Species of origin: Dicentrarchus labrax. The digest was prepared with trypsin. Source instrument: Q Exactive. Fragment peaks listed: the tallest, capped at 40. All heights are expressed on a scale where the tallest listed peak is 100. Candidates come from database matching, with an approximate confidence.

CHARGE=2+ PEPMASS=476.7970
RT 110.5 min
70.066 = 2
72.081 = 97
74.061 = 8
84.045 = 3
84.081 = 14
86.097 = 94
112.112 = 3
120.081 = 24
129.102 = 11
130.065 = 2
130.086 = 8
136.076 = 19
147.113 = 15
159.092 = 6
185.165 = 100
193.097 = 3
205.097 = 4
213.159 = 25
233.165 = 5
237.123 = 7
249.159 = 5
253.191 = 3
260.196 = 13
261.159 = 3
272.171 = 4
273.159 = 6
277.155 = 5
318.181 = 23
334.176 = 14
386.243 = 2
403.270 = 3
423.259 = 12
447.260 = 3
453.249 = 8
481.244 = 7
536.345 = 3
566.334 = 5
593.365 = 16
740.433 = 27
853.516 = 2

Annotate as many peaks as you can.
147.113,y1 +K
260.196,y2 +L
423.259,y3 +Y
536.345,y4 +L
593.365,y5 +G
740.433,y6 +F
853.516,y7 +L
213.159,b2 +VL
129.102,y1-18
130.086,y1-17
185.165,a2
205.097,internal FG
233.165,internal LF-28
249.159,internal LY-28
261.159,internal LF
277.155,internal LY
318.181,internal LFG
334.176,internal GLY
447.260,internal GLYL
481.244,internal FGLY
72.081,imm V
84.081,imm K-17
86.097,imm L/I
120.081,imm F
136.076,imm Y

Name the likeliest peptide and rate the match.
VLFGLYLK
Estimated confidence: high, 99%
Competing matches: none

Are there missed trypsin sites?
None.

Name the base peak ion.
At m/z 185.165: a2, corresponding to the first 2 residues (VL), charge 1+, minus CO.